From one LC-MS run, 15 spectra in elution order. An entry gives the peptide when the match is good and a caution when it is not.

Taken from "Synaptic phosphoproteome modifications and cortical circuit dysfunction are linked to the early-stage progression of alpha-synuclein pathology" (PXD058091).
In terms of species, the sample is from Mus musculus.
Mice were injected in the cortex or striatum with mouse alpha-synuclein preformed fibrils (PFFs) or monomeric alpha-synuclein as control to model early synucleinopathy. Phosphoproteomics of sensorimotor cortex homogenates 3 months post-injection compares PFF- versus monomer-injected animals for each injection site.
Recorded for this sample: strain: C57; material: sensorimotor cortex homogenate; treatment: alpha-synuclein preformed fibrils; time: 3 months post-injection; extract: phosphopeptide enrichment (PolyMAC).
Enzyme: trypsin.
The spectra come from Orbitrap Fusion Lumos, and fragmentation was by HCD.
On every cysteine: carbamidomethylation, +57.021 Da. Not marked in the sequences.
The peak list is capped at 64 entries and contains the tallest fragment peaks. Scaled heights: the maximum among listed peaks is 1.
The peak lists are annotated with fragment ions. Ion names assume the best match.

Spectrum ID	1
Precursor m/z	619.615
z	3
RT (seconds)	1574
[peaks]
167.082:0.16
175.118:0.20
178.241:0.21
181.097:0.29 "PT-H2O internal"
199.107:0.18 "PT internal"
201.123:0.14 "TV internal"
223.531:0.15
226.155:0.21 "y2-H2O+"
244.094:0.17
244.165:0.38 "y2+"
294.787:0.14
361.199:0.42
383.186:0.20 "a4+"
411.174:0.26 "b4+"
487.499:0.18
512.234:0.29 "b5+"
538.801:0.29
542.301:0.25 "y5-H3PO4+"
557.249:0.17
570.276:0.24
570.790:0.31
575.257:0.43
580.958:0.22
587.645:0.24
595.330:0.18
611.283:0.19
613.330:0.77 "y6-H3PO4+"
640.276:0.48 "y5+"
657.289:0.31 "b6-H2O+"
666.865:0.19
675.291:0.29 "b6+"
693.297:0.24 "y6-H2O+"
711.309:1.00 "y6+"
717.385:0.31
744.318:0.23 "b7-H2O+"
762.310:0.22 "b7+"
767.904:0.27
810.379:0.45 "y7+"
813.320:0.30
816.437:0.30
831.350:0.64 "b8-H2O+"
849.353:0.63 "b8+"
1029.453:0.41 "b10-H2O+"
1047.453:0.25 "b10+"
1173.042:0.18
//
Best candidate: AAMHTYSSPTVATQS[+79.9663]PK, probability 99%

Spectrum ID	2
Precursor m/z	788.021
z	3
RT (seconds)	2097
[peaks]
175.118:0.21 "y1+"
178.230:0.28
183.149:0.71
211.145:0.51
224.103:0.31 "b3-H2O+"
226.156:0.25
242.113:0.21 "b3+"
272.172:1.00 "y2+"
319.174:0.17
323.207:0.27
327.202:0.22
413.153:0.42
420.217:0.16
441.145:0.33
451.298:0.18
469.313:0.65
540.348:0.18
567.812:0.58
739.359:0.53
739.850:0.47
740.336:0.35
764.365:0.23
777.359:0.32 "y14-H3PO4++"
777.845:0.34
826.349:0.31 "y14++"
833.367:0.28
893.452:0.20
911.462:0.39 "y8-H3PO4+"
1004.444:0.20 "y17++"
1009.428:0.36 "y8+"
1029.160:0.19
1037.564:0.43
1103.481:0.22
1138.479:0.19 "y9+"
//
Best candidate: GSPIVQEPEEASEPKEESS[+79.9663]PR, probability 70% / GSPIVQEPEEASEPKEES[+79.9663]SPR, probability 20%
Too few site-determining ions to place the modification firmly.

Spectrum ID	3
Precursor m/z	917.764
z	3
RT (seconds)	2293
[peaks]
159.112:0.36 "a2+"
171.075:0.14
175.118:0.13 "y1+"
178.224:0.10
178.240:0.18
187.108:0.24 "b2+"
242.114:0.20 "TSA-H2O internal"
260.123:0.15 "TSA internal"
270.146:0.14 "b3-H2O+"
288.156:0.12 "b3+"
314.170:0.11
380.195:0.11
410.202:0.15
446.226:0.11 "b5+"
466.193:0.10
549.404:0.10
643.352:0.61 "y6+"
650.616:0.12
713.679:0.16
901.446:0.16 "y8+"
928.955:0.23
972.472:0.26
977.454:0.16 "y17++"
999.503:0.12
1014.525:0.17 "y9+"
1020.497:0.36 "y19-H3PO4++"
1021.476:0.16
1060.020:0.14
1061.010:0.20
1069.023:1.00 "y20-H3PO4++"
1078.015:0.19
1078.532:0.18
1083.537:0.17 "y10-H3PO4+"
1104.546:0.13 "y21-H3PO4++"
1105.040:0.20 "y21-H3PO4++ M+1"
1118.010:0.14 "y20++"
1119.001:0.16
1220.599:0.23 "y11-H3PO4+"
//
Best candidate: SVTSAAPPSPATTHQHS[+79.9663]LEEPSNGIR, probability 90%

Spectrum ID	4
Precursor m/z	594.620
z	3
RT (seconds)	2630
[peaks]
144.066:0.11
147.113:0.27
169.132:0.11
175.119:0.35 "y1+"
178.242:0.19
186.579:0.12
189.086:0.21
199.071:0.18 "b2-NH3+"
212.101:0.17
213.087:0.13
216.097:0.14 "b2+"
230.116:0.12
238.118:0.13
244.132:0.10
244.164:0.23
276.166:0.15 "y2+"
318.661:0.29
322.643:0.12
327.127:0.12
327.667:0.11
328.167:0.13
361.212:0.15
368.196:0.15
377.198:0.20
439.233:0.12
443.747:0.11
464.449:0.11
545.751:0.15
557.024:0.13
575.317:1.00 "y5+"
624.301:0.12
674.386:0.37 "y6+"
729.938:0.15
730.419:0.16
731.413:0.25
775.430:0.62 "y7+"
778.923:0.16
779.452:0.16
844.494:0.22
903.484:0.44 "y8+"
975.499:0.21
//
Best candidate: QSVGSGS[+79.9663]PVQTVGLETR, probability 70% / QSVGS[+79.9663]GSPVQTVGLETR, probability 15%
Too few site-determining ions to place the modification firmly.

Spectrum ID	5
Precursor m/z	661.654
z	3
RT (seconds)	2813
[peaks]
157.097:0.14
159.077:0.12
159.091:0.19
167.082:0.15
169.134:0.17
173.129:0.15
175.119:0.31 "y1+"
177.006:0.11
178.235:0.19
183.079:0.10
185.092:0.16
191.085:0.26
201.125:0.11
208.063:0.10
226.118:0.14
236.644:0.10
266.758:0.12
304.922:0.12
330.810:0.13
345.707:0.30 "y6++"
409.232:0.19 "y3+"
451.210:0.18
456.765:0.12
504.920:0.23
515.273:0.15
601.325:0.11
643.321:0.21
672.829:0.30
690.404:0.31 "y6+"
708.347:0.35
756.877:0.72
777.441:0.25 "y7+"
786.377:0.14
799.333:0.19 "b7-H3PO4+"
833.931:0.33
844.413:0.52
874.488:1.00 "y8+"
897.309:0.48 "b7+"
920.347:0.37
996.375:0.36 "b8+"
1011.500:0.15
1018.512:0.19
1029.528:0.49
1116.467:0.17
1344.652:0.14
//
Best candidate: RQSS[+79.9663]QDDVLPSPALPHR, probability 45% / RQS[+79.9663]SQDDVLPSPALPHR, probability 45%
Too few site-determining ions to place the modification firmly.

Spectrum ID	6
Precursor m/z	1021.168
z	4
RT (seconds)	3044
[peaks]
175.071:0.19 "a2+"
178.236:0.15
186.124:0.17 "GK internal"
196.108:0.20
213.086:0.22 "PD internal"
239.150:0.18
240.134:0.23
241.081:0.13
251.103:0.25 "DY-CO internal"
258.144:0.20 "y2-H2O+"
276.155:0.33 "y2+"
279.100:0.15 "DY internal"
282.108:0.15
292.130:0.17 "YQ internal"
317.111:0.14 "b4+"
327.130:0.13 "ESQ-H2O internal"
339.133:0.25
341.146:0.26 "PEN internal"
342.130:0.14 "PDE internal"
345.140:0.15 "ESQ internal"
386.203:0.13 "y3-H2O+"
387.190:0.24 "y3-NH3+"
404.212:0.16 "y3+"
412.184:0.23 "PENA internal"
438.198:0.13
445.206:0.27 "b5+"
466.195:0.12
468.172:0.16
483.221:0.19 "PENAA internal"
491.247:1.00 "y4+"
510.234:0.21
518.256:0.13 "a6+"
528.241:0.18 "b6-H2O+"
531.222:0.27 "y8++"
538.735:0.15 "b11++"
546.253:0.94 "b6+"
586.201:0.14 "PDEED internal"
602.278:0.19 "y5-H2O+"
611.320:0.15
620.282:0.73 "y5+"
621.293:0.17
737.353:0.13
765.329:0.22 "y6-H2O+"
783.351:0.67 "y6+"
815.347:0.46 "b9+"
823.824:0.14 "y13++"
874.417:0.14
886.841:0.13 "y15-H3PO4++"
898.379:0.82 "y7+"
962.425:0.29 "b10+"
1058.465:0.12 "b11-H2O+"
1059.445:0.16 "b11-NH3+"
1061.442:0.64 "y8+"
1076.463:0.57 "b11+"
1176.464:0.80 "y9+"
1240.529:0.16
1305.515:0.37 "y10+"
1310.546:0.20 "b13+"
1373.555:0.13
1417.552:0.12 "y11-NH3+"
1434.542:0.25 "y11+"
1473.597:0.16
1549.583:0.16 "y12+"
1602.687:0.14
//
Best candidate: DSGGKTPGDFNYAYQKPENAAGS[+79.9663]PDEEDYDYESQEK, probability 99%

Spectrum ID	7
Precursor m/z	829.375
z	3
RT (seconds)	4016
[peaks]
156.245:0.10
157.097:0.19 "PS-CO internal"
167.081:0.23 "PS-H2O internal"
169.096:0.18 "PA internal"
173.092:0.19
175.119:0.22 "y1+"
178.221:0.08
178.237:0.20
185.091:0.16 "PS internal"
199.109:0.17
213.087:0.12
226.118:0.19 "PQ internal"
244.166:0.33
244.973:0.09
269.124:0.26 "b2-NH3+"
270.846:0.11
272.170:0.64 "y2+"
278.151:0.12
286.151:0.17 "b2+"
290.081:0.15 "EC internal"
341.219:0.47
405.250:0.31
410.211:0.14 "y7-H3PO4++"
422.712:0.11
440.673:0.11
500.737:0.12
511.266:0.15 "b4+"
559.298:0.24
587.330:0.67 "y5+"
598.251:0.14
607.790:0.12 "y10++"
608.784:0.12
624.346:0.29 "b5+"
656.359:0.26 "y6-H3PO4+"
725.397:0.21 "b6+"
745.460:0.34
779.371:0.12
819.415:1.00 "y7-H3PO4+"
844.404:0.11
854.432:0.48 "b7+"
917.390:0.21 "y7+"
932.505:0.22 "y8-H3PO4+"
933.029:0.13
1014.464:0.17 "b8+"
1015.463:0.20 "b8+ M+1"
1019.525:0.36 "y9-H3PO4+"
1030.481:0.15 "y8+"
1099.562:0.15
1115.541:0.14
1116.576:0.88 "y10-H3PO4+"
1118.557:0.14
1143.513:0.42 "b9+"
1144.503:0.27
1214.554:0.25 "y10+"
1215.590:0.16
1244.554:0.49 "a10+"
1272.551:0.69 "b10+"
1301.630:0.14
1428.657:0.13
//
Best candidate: ERPQLTECEEPSIYS[+79.9663]PAFPR, probability 99%

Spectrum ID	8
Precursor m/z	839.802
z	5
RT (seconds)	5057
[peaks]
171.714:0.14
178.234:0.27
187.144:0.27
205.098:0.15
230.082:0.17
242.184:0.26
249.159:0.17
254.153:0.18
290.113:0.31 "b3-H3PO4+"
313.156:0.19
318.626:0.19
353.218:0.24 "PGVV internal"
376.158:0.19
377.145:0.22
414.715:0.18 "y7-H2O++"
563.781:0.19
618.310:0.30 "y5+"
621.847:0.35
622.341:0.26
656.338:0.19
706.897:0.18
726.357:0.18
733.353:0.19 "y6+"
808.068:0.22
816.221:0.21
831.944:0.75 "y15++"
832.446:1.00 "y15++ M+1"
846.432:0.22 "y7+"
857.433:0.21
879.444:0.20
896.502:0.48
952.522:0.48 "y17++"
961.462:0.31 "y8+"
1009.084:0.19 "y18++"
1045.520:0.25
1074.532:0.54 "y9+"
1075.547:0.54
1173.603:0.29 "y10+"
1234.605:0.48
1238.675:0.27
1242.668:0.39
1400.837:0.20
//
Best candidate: GS[+79.9663]YM[+15.9949]EVEDNRSQVETEDLILKPGVVHVIDIDRGEEK, probability 40% / GSYM[+15.9949]EVEDNRS[+79.9663]QVETEDLILKPGVVHVIDIDRGEEK, probability 30% / GSYM[+15.9949]EVEDNRSQVET[+79.9663]EDLILKPGVVHVIDIDRGEEK, probability 15% / another sequence or form, probability 15%
Too few site-determining ions to place the modification firmly.

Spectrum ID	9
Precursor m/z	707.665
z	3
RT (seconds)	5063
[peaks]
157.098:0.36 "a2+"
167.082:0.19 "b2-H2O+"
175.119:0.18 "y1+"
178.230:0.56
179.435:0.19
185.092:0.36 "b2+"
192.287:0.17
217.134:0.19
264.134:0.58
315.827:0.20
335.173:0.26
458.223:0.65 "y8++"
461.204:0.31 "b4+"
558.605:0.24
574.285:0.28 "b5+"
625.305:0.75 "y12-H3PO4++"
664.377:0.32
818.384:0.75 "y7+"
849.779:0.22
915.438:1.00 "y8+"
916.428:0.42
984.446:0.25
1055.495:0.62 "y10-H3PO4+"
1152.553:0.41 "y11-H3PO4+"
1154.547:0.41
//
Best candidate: SPFEIISPPAS[+79.9663]PPEMTGQR, probability 99%

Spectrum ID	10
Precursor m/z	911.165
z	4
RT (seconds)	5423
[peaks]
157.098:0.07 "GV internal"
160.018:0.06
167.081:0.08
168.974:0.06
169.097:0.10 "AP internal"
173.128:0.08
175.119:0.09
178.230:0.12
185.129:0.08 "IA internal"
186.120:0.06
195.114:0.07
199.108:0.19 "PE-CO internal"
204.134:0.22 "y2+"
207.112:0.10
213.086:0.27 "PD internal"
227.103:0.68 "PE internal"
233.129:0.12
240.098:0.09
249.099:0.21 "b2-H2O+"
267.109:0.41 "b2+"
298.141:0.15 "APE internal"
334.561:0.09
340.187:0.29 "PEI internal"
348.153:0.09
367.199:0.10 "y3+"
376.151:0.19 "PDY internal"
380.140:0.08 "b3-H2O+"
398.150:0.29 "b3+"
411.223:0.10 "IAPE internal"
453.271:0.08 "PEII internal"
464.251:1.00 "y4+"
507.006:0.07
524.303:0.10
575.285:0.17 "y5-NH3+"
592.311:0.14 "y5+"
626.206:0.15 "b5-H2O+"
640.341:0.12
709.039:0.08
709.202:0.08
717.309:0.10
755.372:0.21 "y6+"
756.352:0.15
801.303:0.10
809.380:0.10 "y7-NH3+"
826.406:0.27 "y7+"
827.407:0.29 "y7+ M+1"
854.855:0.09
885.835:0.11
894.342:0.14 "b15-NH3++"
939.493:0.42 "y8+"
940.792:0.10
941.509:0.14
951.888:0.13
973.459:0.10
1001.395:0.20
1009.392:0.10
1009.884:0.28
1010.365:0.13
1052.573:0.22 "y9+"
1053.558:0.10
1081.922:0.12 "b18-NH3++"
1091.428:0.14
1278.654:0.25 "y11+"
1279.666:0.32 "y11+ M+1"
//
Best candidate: EHMMDGVTTRTFCGT[+79.9663]PDYIAPEIIAYQPYGK, probability 45% / EHMMDGVT[+79.9663]TRTFCGTPDYIAPEIIAYQPYGK, probability 15% / EHMMDGVTT[+79.9663]RTFCGTPDYIAPEIIAYQPYGK, probability 10% / EHMMDGVTTRT[+79.9663]FCGTPDYIAPEIIAYQPYGK, probability 10% / another sequence or form, probability 20%
Too few site-determining ions to place the modification firmly.

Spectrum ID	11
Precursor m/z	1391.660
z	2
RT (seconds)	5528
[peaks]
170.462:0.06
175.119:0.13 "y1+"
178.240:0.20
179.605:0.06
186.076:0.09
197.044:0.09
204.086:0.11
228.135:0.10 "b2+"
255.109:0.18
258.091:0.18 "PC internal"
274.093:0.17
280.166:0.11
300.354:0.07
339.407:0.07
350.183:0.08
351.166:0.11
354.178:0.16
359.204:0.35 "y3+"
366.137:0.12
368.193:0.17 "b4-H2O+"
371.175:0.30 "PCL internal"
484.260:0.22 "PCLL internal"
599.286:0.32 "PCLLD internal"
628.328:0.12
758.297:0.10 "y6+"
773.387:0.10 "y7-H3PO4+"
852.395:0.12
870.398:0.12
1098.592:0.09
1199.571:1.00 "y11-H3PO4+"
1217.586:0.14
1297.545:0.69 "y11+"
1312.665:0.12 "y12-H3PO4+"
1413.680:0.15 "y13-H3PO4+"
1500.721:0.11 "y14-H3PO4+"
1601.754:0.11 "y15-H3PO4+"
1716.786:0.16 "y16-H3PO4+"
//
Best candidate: LNGTVPCLLDTSTIPAEELTMS[+79.9663]PSR, probability 80% / LNGTVPCLLDTSTIPAEELT[+79.9663]MSPSR, probability 10%
Too few site-determining ions to place the modification firmly.

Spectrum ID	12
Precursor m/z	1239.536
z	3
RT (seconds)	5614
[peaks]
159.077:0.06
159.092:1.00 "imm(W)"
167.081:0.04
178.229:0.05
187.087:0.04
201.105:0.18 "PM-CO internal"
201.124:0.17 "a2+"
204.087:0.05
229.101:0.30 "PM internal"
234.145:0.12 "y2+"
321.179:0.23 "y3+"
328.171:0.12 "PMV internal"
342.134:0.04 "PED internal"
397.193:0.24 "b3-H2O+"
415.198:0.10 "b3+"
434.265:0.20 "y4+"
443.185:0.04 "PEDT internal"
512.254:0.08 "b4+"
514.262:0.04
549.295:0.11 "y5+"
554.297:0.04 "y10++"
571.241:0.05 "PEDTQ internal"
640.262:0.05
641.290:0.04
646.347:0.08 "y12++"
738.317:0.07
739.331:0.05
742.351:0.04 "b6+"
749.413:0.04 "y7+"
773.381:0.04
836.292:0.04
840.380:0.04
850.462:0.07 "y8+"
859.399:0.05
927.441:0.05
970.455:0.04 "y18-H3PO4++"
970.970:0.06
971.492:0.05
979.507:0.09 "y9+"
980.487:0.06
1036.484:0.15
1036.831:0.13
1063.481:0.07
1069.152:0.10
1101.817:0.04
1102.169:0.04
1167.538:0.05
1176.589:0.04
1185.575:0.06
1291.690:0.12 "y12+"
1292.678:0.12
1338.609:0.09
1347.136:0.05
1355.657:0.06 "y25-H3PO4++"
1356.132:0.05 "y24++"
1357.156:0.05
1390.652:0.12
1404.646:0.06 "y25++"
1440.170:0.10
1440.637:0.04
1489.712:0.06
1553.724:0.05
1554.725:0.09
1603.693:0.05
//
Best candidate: DLWPMVS[+79.9663]PEDTQSLSFSEES[+79.9663]PSKETSLDISSK, probability 45% / DLWPMVS[+79.9663]PEDTQSLS[+79.9663]FSEESPSKETSLDISSK, probability 15% / DLWPMVS[+79.9663]PEDTQSLSFS[+79.9663]EESPSKETSLDISSK, probability 15% / another sequence or form, probability 25%
Too few site-determining ions to place the modification firmly.

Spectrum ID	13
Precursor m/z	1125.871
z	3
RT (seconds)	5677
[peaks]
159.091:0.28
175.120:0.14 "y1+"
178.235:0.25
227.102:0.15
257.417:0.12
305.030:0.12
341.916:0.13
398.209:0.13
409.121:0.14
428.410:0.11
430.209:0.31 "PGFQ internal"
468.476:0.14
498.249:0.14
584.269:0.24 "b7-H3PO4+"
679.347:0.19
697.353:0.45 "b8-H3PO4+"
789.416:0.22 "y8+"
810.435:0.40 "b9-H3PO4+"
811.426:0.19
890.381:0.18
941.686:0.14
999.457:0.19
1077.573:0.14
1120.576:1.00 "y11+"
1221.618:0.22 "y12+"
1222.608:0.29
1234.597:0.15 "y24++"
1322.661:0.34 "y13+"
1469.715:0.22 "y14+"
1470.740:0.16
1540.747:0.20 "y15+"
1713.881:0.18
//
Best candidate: LGGSAES[+79.9663]LIPGFQPTQGDAFTTPSFSAGTGLQR, probability 50% / LGGS[+79.9663]AESLIPGFQPTQGDAFTTPSFSAGTGLQR, probability 35%
Too few site-determining ions to place the modification firmly.

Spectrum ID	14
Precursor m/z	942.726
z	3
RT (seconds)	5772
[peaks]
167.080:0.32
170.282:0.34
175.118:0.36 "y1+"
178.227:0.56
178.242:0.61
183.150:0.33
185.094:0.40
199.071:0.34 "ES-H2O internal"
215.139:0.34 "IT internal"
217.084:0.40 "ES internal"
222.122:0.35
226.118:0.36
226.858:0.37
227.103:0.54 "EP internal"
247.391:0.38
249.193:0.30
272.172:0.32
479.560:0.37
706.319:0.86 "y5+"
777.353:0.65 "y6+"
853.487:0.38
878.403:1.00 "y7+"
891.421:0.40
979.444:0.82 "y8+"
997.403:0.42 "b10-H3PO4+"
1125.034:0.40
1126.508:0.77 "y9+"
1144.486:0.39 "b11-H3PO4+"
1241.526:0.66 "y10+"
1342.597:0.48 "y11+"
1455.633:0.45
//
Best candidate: AADS[+79.9663]EPESEVFEITDFTTASEWER, probability 55% / AADSEPES[+79.9663]EVFEITDFTTASEWER, probability 35%
Too few site-determining ions to place the modification firmly.

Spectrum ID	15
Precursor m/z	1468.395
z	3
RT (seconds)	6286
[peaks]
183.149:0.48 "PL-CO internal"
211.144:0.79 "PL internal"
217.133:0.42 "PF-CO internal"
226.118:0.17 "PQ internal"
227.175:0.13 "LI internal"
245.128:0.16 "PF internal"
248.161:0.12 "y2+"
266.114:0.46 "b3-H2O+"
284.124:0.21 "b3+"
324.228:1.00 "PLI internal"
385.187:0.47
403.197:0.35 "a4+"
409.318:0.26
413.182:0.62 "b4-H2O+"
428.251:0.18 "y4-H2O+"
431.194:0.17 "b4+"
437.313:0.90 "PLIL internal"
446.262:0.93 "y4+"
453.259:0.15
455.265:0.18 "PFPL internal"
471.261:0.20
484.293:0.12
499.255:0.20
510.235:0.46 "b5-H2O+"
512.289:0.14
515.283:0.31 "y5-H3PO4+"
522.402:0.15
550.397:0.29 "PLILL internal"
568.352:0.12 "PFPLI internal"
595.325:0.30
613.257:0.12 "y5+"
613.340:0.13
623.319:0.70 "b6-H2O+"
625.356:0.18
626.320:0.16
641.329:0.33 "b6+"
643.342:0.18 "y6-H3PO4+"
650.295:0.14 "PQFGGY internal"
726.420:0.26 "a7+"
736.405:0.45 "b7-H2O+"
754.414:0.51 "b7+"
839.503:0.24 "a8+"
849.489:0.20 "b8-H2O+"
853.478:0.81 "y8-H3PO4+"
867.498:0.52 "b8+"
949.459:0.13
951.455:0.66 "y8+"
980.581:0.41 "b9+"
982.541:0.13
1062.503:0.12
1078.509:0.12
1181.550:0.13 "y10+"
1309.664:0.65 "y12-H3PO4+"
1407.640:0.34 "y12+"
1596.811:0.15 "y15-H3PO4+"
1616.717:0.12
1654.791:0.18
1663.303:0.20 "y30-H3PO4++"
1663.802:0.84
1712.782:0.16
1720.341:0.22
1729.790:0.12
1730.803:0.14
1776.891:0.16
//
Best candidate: EGPFPLILLPQFGGYWIEGTNHEISSLPETEPLQS[+79.9663]PTTK, probability 90%